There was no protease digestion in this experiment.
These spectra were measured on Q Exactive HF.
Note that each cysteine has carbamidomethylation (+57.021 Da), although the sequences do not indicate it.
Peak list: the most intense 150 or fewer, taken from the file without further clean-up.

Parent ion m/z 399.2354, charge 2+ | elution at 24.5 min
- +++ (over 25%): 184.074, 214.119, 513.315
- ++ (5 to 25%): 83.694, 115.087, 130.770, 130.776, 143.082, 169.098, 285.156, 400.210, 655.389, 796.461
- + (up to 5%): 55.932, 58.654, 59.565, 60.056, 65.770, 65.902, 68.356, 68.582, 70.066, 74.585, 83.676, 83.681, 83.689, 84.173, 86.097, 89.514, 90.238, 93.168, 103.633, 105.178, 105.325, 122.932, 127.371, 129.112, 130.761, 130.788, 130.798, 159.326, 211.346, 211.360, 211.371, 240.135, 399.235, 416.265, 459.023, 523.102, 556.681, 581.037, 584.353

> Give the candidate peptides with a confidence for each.
AAAAPRAVA, 0.95

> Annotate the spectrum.
70.066 (imm P), 115.087 (a2), 143.082 (b2), 169.098 (int(AP)), 214.119 (b3), 240.135 (int(AAP)), 285.156 (b4), 399.235 (parent++), 416.265 (y4), 513.315 (y5), 584.353 (y6), 655.389 (y7)

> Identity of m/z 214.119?
mz=214.119; ion=b3; description=the first 3 residues (AAA), charge 1+

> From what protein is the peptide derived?
Polyadenylate-binding protein 4 (PABPC4, Q13310), residues 513 to 521.